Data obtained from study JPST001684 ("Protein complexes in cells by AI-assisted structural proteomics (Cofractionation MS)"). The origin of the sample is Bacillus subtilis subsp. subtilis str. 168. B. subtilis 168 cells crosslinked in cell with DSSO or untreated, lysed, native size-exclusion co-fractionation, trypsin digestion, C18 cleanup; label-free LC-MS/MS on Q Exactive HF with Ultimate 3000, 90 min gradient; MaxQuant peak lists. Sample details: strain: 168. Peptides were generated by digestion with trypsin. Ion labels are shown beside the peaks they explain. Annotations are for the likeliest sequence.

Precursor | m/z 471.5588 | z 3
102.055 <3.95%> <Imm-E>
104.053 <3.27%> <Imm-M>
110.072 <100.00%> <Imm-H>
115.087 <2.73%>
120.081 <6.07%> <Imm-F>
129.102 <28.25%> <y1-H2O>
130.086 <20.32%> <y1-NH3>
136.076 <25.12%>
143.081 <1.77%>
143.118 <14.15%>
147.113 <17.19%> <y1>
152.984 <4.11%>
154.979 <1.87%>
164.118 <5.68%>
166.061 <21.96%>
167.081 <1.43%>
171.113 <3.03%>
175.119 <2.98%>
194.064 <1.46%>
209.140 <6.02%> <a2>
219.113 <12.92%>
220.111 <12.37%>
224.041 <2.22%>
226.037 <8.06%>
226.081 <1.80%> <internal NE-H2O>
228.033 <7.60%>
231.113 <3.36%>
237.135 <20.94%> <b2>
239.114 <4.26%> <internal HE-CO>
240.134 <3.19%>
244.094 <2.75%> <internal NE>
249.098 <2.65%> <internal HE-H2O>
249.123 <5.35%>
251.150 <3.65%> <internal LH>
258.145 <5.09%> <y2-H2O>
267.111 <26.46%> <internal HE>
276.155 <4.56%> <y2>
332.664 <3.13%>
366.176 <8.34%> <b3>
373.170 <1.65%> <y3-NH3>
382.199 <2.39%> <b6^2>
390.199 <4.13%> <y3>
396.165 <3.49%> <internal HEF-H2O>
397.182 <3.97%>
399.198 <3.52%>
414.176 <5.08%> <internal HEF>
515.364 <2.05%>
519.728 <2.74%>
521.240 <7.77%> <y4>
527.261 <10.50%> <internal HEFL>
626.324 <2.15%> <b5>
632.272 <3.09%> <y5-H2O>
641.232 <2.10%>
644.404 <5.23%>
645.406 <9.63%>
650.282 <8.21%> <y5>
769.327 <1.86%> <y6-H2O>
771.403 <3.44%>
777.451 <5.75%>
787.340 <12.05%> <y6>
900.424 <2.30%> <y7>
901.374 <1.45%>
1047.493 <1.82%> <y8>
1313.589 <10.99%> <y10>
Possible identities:
- VHEFLHEMNEK	99%
Mods: none
Formula: C62H93N17O19S
Precursor mass error: -0.6 ppm
Share of listed intensity explained: 65%
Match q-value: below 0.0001
Species: Bacillus subtilis
Residues whose order the peaks leave open: none